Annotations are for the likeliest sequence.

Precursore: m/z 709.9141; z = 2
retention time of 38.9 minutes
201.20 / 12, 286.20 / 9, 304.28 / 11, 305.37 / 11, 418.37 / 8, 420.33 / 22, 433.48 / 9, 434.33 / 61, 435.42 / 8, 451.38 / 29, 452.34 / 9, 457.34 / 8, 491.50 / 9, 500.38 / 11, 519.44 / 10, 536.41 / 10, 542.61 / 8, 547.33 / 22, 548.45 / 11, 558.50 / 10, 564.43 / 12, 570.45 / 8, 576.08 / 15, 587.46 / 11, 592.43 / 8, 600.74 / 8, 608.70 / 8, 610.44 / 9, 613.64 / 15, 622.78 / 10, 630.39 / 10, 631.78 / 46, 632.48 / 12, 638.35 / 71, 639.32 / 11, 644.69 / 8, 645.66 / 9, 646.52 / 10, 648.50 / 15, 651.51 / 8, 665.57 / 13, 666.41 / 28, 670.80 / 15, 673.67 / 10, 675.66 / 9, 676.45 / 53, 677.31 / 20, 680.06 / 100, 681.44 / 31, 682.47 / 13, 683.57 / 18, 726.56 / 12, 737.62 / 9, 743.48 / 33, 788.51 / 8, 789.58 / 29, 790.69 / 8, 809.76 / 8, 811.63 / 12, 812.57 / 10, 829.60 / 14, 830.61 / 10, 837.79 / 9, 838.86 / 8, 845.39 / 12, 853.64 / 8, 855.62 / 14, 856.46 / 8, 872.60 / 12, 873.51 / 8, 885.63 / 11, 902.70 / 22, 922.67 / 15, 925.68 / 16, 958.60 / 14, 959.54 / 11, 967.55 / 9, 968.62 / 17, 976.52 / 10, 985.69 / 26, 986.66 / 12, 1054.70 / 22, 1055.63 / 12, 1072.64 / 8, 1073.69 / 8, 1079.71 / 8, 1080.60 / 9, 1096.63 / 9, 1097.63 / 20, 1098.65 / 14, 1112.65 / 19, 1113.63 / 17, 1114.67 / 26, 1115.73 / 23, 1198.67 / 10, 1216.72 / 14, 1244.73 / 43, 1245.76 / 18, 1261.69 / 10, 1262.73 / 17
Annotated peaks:
y2+ +ER	304.28
y5+ +LGR	630.39
y6+ +L	743.48
y7+ +E	872.60
y8+ +L	985.69
b1+ +[iTRAQ8plex]-E	434.33
b2+ +L	547.33
b3+ +E	676.45
b4+ +L	789.58
b5+ +L	902.70
b8+ +GRE	1244.73
y2-H2O+	286.20
y8-NH3+	968.62
a2+	519.44
a3+	648.50
b1+ 13C	435.42
b2+ 13C	548.45
b3+ 13C	677.31
b4+ 13C	790.69
y7+ 13C	873.51
y8+ 13C	986.66
b8+ 13C	1245.76
Suggested sequence: [iTRAQ8plex]-ELELLGRER
Assignment confidence: very high, 99%
Not ruled out: none close
Modified residues: an iTRAQ 8-plex tag on the N-terminus; Formula: C54[13C]7H107N18[15N]O19; Precursor neutral mass: 1417.814 Da

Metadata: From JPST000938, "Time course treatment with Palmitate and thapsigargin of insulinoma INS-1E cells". The sample derives from Rattus rattus. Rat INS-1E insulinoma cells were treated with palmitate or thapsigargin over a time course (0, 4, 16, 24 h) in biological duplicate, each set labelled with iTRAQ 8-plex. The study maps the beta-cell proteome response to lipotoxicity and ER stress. The sample: material: INS-1E insulinoma cells; strain: INS-1E. Protease for the digest: trypsin. The peptide ions were fragmented by CID; the mass spectrometer was LTQ Orbitrap Velos. The fragment scans are low resolution (about ±0.5 m/z).